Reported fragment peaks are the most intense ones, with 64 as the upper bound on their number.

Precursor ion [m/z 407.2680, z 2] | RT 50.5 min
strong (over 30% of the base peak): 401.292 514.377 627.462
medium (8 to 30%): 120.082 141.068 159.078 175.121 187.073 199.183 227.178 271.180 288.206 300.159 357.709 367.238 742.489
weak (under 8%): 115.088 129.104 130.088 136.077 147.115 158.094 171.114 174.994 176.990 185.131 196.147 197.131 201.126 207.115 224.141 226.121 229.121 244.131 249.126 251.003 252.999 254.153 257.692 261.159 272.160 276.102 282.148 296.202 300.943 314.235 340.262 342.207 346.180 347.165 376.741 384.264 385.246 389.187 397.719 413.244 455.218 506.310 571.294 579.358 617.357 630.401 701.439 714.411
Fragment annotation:
175.12,y1 +R
288.21,y2 +L
401.29,y3 +I
514.38,y4 +I
257.69,y4 2+
627.46,y5 +L
314.24,y5 2+
742.49,y6 +D
187.07,b2 +AD
300.16,b3 +L
413.24,b4 +I
158.09,y1-NH3
271.18,y2-NH3
384.26,y3-NH3
282.15,b3-H2O
159.08,a2
272.16,a3
385.25,a4
199.18,int. LI-CO
201.13,int. DL-CO
227.18,int. LI
229.12,int. DL
340.26,int. LII
342.21,int. DLI
Assignment: ADLIILR 0.99
Elemental formula: C37H68N10O10
Calculated mass: 812.5120 Da
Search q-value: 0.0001
Observed mass: 812.521 Da
Residues the ladder does not order: none

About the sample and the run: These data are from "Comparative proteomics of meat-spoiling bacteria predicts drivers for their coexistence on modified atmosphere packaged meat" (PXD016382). Sample conditions: material: bacterial cells; medium: meat simulation medium; time: exponential growth phase. Digestion enzyme: trypsin. For these measurements the instrument was Q Exactive HF-X and fragmentation was done by HCD.